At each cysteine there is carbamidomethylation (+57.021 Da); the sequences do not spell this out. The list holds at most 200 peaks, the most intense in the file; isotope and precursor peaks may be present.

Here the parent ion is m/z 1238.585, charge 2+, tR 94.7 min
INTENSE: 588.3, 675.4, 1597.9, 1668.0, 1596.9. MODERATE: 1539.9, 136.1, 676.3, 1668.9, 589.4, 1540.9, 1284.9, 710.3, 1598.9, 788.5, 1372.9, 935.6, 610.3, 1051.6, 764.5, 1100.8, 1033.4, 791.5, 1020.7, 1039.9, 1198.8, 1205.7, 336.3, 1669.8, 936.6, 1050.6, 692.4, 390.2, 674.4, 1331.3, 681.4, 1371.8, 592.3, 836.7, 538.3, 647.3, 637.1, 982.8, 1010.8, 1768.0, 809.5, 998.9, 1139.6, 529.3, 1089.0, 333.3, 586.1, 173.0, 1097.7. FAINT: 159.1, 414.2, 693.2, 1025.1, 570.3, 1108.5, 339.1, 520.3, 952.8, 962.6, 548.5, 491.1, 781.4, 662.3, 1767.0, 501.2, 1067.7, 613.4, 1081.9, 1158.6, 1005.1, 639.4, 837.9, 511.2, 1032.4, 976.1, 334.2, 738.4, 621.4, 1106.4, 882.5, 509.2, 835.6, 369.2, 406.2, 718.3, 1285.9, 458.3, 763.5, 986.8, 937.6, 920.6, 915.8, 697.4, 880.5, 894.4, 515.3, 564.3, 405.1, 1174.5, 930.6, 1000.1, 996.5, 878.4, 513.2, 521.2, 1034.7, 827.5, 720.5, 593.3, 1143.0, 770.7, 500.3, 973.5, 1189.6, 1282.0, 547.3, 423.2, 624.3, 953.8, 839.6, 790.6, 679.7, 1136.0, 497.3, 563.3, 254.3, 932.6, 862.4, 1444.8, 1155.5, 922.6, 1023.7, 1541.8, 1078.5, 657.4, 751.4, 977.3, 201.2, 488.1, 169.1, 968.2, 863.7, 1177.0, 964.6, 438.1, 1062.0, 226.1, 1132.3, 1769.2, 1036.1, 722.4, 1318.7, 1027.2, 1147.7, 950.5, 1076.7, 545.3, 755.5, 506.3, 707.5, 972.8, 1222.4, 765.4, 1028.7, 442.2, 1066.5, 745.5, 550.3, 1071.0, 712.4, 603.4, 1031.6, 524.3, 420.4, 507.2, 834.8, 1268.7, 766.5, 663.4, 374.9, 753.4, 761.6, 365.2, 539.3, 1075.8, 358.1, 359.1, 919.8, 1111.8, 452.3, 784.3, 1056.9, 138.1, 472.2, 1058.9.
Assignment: TAYSTGEVAGPASSFDFLSPTGWK, 0.99
Modifications: none
Molecular formula: C113H162N26O37
Calculated monoisotopic mass: 2475.1594 Da
Intensity explained: 31%
Backbone bonds with an ion: 17 of 23
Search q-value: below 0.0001
Species: Toxoplasma gondii
Neutral mass: 2475.155 Da
Order taken from the database: T1-Y3, G6-E7, S14-F15, P20-T21, W23-K24
Annotated peaks:
ion	m/z
imm Y	136.1
imm W	159.1
y(2)	333.3
b(3)	336.3
y(3)	390.2
b(4)	423.2
b(5)-H2O	506.3
b(5)	524.3
b(6)-H2O	563.3
y(5)	588.3
y(5) M+1	589.4
y(6)	675.4
y(6) M+1	676.3
b(7)-H2O	692.4
b(7)	710.3
y(7)	788.5
b(8)-H2O	791.5
b(8)	809.5
b(9)-H2O	862.4
b(9)	880.5
y(8)	935.6
y(8) M+1	936.6
b(11)	1034.7
y(9)	1050.6
y(11)	1284.9
y(11) M+1	1285.9
y(12)	1371.8
y(14)	1539.9
y(14) M+1	1540.9
y(15)	1596.9
y(16)	1668.0
y(16) M+1	1668.9
y(17)	1767.0
y(17) M+1	1768.0

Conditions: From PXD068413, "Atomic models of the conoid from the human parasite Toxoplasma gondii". The sample material stems from Toxoplasma gondii. Digestion: trypsin. Mass spectrometer used: Orbitrap Eclipse. Fragment masses are of low resolution, good to about 0.5 m/z.